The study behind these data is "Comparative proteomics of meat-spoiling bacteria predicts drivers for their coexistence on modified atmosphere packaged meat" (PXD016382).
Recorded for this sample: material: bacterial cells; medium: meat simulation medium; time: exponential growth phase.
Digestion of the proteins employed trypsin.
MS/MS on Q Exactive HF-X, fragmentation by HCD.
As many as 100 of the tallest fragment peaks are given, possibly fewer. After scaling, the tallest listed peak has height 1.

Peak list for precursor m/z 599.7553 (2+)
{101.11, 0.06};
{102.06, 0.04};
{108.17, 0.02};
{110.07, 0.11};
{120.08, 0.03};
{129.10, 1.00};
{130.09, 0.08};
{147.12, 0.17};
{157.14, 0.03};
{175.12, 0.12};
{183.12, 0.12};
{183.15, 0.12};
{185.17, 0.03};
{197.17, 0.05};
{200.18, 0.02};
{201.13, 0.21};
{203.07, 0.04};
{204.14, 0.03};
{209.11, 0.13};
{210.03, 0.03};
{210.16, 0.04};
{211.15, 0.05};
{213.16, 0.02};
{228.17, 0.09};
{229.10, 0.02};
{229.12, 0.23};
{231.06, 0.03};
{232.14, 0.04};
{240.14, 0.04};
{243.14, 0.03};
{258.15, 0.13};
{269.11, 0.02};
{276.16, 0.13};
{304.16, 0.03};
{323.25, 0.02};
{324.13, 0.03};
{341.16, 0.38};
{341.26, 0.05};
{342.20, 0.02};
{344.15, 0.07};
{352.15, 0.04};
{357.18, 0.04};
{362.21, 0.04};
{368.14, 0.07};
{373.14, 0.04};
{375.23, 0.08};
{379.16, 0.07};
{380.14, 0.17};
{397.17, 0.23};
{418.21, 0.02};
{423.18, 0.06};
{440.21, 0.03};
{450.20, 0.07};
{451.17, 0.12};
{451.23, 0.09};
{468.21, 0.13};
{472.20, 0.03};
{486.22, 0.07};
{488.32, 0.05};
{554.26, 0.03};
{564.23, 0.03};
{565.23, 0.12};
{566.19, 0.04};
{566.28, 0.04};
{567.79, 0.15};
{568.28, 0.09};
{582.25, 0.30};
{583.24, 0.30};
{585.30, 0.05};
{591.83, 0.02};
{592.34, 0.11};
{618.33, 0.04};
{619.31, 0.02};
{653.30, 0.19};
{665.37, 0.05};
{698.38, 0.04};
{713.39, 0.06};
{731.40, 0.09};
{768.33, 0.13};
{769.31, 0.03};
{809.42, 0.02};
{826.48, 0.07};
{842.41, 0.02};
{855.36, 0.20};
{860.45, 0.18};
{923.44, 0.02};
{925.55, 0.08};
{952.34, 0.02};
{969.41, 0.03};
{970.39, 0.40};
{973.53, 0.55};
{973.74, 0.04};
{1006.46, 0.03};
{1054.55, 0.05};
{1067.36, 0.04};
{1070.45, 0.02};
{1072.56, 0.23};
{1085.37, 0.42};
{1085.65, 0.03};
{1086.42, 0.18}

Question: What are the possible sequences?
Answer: IDDSDSDFER [near certain]

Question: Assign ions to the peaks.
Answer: y1+ at 175.12 | y2+ at 304.16 | y3+ at 451.23 | y5+ at 653.30 | y6+ at 768.33 | y7+ at 855.36 | y8+ at 970.39 | b2+ at 229.12 | b3+ at 344.15 | a2+ at 201.13 | Imm-E at 102.06 | Imm-F at 120.08

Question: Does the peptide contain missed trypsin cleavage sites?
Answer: Missed cleavages: none.

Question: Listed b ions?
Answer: b2 and b3.

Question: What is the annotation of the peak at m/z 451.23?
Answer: mz=451.23; ion=y3+; description=the last 3 residues (FER), charge 1+